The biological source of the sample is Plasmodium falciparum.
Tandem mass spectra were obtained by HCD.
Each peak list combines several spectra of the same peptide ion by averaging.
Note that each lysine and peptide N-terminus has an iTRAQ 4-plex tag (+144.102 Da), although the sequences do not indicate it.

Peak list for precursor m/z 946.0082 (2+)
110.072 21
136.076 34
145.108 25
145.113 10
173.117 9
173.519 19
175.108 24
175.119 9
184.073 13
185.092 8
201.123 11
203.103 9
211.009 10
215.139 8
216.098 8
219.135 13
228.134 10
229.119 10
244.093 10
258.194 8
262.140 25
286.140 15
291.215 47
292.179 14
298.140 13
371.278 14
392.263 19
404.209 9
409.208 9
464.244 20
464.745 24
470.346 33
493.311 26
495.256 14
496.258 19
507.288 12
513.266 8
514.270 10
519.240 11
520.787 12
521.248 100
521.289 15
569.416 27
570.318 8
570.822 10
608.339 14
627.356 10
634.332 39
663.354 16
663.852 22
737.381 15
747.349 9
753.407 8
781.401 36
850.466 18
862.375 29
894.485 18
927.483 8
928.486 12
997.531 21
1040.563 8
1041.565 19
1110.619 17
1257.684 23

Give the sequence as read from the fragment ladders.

From precursor m/z 946.0082 and charge 2+, the neutral mass comes to 1890.002 Da.

The y-ion series, read from the C-terminus, with a start of 19.018 (water plus a proton):
y1 291.215: +272.197 = K(+144.10)
y2 392.263: +101.048 = T
y3 493.311: +101.048 = T
y4 608.339: +115.028 = D
y5 737.381: +129.042 = E
y6 850.466: +113.085 = L/I
y7 997.531: +147.065 = F
y8 1110.619: +113.088 = L/I
y9 1257.684: +147.065 = F
Interval from the last y ion to the full peptide (MH+): 633.33 = a gap (residues unknown)

b ladder, read from the N-terminal end, beginning with a proton (1.007):
b1 292.179: +291.172 = F with the terminal +144.10
b3 521.248: +229.069 = a gap, perhaps D + N
b4 634.332: +113.084 = L/I
b5 781.401: +147.069 = F
b6 894.485: +113.084 = L/I

Result: F(229.069 Da)LFLFLEDTTK, incomplete where a mass is shown. Each L may be isoleucine.

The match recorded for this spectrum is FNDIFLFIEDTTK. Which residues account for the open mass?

Gap 229.069 -> ND (229.070)
The whole peptide comes to 1890.002 Da, against 1890.002 measured.

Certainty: 99%
Fragment ions: cleaved tag (145.108); y1 (291.215); b1 (292.179); y2 (392.263); y3 (493.311); b3 (521.248); y4 (608.339); b4 (634.332); y5 (737.381); a5 (753.407); b5 (781.401); y6 (850.466); b6 (894.485); y7 (997.531); y8 (1110.619); y9 (1257.684)